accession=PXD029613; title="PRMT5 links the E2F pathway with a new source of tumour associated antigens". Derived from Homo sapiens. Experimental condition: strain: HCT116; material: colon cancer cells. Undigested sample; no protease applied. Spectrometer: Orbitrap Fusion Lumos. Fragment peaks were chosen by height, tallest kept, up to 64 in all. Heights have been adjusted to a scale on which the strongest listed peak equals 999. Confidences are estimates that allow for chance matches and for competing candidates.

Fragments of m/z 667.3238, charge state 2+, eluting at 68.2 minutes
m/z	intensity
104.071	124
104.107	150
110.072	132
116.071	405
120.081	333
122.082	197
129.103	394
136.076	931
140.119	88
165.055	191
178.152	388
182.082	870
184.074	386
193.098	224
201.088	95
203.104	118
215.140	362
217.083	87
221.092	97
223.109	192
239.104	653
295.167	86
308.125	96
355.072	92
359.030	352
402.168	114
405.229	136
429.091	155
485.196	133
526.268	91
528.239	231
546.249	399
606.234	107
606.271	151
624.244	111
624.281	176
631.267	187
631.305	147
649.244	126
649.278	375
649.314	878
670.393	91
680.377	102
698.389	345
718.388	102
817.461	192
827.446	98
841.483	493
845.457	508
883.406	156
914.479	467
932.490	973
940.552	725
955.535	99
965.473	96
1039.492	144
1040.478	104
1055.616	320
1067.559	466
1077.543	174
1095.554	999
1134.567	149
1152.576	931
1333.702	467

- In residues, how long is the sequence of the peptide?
  Its length is 11 residues.

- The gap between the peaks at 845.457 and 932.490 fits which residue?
  Observed difference: 87.033. Matching residue: serine (S). Residue mass: 87.032.

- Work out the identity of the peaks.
    182.082 y1+
  239.104 y2+
  402.168 y3+
  201.088 b2+
  698.389 b6+
  845.457 b7+
  932.490 b8+
  1095.554 b9+
  1152.576 b10+
  221.092 y2-H2O+
  680.377 b6-H2O+
  827.446 b7-H2O+
  914.479 b8-H2O+
  1077.543 b9-H2O+
  1134.567 b10-H2O+
  670.393 a6+
  817.461 a7+
  1067.559 a9+
  308.125 int. SYG
  120.081 F immonium
  136.076 Y immonium

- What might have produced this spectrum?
  EAERVLFSYGY
Posterior probability: 99%